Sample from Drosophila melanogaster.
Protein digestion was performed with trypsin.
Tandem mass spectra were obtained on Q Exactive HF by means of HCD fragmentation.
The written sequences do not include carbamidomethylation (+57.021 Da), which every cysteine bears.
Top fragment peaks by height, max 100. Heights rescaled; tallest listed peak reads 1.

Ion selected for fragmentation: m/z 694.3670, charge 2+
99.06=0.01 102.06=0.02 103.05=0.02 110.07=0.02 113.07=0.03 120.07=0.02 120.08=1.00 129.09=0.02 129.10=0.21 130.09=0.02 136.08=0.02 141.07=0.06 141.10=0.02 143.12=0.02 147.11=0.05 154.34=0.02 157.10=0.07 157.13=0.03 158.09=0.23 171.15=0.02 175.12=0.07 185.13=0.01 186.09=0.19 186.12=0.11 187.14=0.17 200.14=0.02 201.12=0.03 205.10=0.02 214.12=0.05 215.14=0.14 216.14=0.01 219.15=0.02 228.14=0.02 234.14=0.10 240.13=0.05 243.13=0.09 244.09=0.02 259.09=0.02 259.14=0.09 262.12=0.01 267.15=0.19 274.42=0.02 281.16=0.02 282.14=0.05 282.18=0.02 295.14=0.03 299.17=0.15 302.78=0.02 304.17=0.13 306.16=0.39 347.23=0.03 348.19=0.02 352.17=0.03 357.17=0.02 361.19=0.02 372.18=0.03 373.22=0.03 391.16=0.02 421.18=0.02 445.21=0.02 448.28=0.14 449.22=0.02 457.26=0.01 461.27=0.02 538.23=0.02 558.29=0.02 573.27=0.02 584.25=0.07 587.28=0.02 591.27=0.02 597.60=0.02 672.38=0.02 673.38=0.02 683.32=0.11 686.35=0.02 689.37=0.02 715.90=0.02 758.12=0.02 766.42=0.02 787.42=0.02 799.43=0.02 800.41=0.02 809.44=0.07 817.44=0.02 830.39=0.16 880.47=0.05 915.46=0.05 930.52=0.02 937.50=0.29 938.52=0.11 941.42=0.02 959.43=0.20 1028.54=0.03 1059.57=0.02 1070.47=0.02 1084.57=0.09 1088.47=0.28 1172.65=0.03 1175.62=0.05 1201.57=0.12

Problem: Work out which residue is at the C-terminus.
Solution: K, that is, lysine.

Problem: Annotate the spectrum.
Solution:
immonium F 120.08
a2 129.10
y1-NH3 130.09
y1 147.11
b2 157.10
y2-H2O 216.14
y2 234.14
internal GAD 244.09
b3 304.17
y3 347.23
internal FFG 352.17
internal FGAD 391.16
y4 448.28
y7 809.44
y8 880.47
y9 937.50
y10 1084.57

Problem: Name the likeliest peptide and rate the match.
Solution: GVFFGADFVTISK - 0.99
Probably co-isolated: NALEEFVYDMR/2 at m/z 693.82, with y1 175.12, b2 186.09, b3 299.17, y2 306.16, y3 421.18, y4 584.25, y5 683.32, y6 830.39, y7 959.43, y8 1088.47